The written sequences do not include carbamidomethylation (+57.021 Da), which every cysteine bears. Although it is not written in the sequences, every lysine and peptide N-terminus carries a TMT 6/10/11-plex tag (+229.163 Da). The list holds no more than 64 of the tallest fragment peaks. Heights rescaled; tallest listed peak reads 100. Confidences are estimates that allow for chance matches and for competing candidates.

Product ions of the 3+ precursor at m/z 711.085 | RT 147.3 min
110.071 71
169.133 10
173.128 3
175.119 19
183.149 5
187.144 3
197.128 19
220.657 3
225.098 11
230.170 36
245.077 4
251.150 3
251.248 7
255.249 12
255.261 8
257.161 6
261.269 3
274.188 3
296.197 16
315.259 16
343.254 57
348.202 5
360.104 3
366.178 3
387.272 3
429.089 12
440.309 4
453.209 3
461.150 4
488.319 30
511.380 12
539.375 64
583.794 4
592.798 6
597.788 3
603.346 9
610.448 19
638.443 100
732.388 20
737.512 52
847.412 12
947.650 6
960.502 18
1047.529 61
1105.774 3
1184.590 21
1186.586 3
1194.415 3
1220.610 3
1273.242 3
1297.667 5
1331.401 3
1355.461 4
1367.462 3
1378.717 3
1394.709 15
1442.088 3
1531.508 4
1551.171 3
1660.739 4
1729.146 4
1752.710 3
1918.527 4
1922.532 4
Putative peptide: LPVVVPLHSLDEDTLVR
Match confidence: confident
Modified residues: only the fixed ones; Molecular formula: C94[13C]4H164N23[15N]O28; Calculated mass: 2130.2251 Da; Source protein: ATP-dependent clpX-like chaperone, mitochondrial (A0A3Q2DQP9); Organism: Cyprinodon variegatus; Precursor neutral mass: 2130.233 Da; Order not fixed by the main ion series: none
Assigned peaks:
  638.443 b4
  110.071 H immonium
  539.375 b3
  1047.529 y9
  343.254 b1
  737.512 b5
  230.170 whole tag
  488.319 y4
  1184.590 y10
  732.388 y6
  197.128 internal-PV
  175.119 y1
  610.448 a4
  960.502 y8
  296.197 internal-PVV
  315.259 a1
  847.412 y7
  511.380 a3
  225.098 internal-HS
  169.133 internal-PV-CO
  603.346 y5
  947.650 b7
  257.161 y2-NH3
  592.798 y10^2+
  1297.667 y11
  348.202 internal-PLH
  461.150 internal-DEDT
  583.794 y10-H2O^2+
  440.309 b2
  245.077 internal-DE
  453.209 internal-HSLD
  251.150 internal-LH
  387.272 y3
  274.188 y2
  360.104 internal-DED

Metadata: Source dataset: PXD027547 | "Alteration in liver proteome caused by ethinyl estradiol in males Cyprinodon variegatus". organism=Cyprinodon variegatus. Sample details: run type: fraction series; material: liver; sex: male; TMT mix: 5 ethinyl estradiol 100 ng/L pools and 5 solvent control (DMSO) pools; time: 7 days exposure. enzyme=trypsin. Instrument for these spectra: LTQ Orbitrap Elite.